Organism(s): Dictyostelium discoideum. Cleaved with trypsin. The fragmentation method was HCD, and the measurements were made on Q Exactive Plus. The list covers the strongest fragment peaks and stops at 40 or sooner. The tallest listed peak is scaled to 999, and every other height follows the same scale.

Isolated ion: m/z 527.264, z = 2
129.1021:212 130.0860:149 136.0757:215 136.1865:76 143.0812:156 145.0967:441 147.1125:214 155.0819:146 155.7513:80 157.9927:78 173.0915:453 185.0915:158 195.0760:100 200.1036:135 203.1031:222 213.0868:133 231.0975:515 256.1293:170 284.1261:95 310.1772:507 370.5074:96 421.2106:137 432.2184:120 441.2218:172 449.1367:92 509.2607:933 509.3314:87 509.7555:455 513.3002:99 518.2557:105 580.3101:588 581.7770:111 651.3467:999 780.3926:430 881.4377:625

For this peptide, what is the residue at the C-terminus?
K = lysine.

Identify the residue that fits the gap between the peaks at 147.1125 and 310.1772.
The residue mass of tyrosine (Y) is 163.0633, which matches the gap of 163.0647.

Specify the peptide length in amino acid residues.
The peptide has 10 residues.

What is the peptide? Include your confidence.
#1 ATTEAAAQYK: 99%

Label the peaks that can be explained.
129.1021	y1-H2O
130.0860	y1-NH3
136.0757	Imm-Y
143.0812	internal AA
145.0967	a2
147.1125	y1
155.0819	b2-H2O
173.0915	b2
185.0915	internal TT-H2O
200.1036	internal AQ
203.1031	internal TT
213.0868	internal TE-H2O
231.0975	internal TE
256.1293	b3-H2O
310.1772	y2
421.2106	y3-NH3
432.2184	y8-H2O++
441.2218	y8++
518.2557	precursor-H2O++
580.3101	y5
651.3467	y6
780.3926	y7
881.4377	y8